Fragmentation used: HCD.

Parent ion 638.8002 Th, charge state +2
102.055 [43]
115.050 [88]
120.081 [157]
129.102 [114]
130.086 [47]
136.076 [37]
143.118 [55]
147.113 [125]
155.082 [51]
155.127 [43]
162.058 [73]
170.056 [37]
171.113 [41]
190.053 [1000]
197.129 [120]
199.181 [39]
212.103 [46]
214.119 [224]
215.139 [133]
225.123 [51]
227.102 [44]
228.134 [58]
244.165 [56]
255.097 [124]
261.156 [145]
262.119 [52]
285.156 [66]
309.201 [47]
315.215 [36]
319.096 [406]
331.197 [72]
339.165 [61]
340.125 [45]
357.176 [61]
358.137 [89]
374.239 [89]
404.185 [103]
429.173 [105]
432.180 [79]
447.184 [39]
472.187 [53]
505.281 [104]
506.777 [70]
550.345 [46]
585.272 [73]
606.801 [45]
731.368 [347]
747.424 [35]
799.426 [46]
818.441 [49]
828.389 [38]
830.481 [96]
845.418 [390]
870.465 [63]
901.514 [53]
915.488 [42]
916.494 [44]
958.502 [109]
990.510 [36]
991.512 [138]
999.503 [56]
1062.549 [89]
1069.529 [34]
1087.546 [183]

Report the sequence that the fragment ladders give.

A neutral mass of 1275.586 Da follows from the precursor at m/z 638.8002 with charge 2+.

y ions: C-terminus first, starting mass water plus a proton (19.018):
y1 147.113: +128.095 = K
y2 261.156: +114.043 = N
y3 374.239: +113.083 = L/I
y4 505.281: +131.042 = M
y6 731.368: +226.087 = tentatively E + P, order unknown
y7 845.418: +114.050 = N
y8 958.502: +113.084 = L/I
y9 1087.546: +129.044 = E
Last y ion to whole peptide (MH+): 189.05 = M(+15.99) with the terminal +42.01

For the b series, read from the N-terminus and start from a proton (1.007):
b1 190.053: +189.046 = M(+15.99) with the terminal +42.01
b2 319.096: +129.043 = E
b3 432.180: +113.084 = L/I

Putting the steps together: (ac)-M(ox)ELN{226.087}MLNK. This is not a full sequence. L = Leu or Ile.

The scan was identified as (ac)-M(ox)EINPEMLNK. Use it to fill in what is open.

226.087 = PE (calculated 226.095)
Total: 1275.584 Da calculated, 1275.586 Da from the precursor.

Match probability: 0.99
Peak annotations: b1 = 190.053, b2 = 319.096, y7 = 845.418, y6 = 731.368, y9 = 1087.546, y2 = 261.156, y1 = 147.113, b2-64 = 255.097, y1-18 = 129.102, y8 = 958.502, y4 = 505.281, a3 = 404.185, y3 = 374.239, b3 = 432.180, internal-PEMLN = 585.272, a1 = 162.058, internal-EIN = 357.176, internal-EIN-18 = 339.165, internal-IN = 228.134, internal-NPEM = 472.187, y1-17 = 130.086, internal-NP = 212.103, p-64^2 = 606.801, internal-PE = 227.102, Imm-E = 102.055, y7-17 = 828.389, y9-18 = 1069.529